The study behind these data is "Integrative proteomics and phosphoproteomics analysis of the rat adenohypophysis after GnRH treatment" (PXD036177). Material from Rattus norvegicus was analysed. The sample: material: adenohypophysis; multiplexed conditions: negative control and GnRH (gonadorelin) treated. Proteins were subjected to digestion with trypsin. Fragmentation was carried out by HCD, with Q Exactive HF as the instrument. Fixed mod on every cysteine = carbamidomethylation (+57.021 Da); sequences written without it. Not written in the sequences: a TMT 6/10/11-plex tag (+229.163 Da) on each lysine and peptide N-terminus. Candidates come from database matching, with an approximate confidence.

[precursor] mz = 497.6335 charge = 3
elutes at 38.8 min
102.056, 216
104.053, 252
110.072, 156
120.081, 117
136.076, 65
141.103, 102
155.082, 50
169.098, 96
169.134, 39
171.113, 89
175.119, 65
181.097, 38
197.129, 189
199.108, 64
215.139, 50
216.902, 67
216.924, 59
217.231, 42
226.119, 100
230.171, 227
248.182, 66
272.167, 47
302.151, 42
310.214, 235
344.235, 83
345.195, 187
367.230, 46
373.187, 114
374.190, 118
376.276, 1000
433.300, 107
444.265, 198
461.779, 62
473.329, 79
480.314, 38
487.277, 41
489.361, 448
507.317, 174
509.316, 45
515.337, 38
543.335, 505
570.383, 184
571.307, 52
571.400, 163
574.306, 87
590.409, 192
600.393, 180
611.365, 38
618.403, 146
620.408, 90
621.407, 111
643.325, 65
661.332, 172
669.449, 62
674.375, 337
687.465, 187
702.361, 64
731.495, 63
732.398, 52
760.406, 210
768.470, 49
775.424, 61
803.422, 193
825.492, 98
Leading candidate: QTDSVLELK
Confidence in the match: strong
Chemical formula: C60[13C]8H117N13[15N]2O21
Theoretical neutral mass: 1489.8758 Da
Error: +2.0 ppm
Share of listed intensity explained: 32%
Cleavages seen: 6 of 8
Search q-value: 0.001
Measured neutral mass: 1489.879 Da
Order not fixed by the main ion series: Q1-D3
Fragment ions:
376.276 → y1
489.361 → y2
618.403 → y3
574.306 → b3
661.332 → b4
760.406 → b5
600.393 → y3-H2O
643.325 → b4-H2O
102.056 → immonium E
230.171 → cleaved tag
Probably mixed in: DVVMEPTIK/3 at m/z 497.29, with b2 444.265, b3 543.335, y3 590.409, b4 674.375, y4 687.465, b5 803.422